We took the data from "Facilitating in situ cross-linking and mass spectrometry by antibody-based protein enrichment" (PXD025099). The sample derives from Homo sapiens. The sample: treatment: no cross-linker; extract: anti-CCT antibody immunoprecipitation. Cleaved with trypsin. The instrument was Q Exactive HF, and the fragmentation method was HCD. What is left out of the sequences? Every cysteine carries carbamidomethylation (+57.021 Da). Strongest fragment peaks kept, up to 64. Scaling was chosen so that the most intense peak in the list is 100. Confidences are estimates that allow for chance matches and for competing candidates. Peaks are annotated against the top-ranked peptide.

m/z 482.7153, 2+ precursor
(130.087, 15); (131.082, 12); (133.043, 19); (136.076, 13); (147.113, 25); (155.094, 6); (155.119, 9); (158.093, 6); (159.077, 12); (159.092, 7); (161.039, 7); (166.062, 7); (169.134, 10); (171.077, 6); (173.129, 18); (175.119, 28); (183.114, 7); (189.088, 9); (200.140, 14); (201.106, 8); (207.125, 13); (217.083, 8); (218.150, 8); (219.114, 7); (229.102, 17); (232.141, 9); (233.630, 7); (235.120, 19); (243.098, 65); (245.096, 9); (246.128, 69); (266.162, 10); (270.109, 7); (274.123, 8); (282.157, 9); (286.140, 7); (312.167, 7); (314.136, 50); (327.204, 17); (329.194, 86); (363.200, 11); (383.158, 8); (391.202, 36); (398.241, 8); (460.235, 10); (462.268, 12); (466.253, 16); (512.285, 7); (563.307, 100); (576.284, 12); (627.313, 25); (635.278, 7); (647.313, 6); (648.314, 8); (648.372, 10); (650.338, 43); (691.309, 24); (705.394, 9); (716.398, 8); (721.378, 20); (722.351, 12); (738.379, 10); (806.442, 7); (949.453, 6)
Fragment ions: y1-17 at 130.087; a1 at 133.043; y1 at 147.113; a2 at 246.128; b2 at 274.123; y3-64 at 327.204; y3 at 391.202; y5-64 at 512.285; y5 at 576.284; y6-64 at 627.313; y6 at 691.309
Potential peptides:
#1 CLDGQPM[Oxidation]K (95%)
Modified residues: oxidation on M7
Molecular formula: C38H65N11O14S2
Calculated monoisotopic mass: 963.4154 Da
Matched intensity: 24%
Bond coverage: 4 of 7
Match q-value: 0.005
Stretches of unproven order: C1-L2, G4-Q5, P6-M7